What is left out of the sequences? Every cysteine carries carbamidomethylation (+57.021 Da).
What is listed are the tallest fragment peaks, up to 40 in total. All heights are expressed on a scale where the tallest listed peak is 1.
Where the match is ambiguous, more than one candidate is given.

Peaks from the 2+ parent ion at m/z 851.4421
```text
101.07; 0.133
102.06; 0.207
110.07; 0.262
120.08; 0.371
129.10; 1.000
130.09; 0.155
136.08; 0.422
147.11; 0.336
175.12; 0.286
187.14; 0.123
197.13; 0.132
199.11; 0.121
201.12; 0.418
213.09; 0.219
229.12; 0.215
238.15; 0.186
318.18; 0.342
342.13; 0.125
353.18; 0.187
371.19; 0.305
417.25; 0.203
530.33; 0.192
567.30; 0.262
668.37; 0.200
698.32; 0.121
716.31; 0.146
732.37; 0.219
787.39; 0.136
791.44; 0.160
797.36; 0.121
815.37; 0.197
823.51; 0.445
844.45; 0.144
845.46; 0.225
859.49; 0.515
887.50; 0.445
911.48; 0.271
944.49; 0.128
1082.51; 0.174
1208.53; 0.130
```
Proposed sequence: [+27.9949]-VKDTEDVPM[+15.9949]ILVGNK
How sure: fairly confident
Runners-up: none found
Modified residues: formylation on the N-terminus and oxidation on M9 | Calculated monoisotopic mass: 1700.8655 Da | Mass error: +2.4 ppm | Cleavages seen: 7 of 14 | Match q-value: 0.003 | Precursor neutral mass: 1700.870 Da | Stretches of unproven order: V1-D3, T4-D6, P8-I10, G13-N14
Peak identities:
```text
101.07; 0.133 [?]
102.06; 0.207 [E immonium]
110.07; 0.262 [?]
120.08; 0.371 [?]
129.10; 1.000 [y1-H2O]
130.09; 0.155 [y1-NH3]
136.08; 0.422 [?]
147.11; 0.336 [y1]
175.12; 0.286 [?]
187.14; 0.123 [?]
197.13; 0.132 [?]
199.11; 0.121 [?]
201.12; 0.418 [?]
213.09; 0.219 [?]
229.12; 0.215 [?]
238.15; 0.186 [b2-H2O]
318.18; 0.342 [y3]
342.13; 0.125 [?]
353.18; 0.187 [b3-H2O]
371.19; 0.305 [b3]
417.25; 0.203 [y4]
530.33; 0.192 [y5]
567.30; 0.262 [?]
668.37; 0.200 [?]
698.32; 0.121 [?]
716.31; 0.146 [b6]
732.37; 0.219 [?]
787.39; 0.136 [?]
791.44; 0.160 [?]
797.36; 0.121 [b7-H2O]
815.37; 0.197 [b7]
823.51; 0.445 [y8-CH4SO]
844.45; 0.144 [?]
845.46; 0.225 [?]
859.49; 0.515 [?]
887.50; 0.445 [y8]
911.48; 0.271 [?]
944.49; 0.128 [?]
1082.51; 0.174 [?]
1208.53; 0.130 [?]
```

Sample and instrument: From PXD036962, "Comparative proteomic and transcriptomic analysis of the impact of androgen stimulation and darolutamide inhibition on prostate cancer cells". The sample is from Homo sapiens. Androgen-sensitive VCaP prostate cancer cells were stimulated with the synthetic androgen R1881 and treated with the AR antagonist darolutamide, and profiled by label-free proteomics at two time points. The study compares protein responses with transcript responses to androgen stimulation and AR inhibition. Recorded for this sample: strain: VCaP; material: prostate cancer cell line. Digestion enzyme: trypsin. Instrument used: Q Exactive Plus. Fragmentation used: HCD.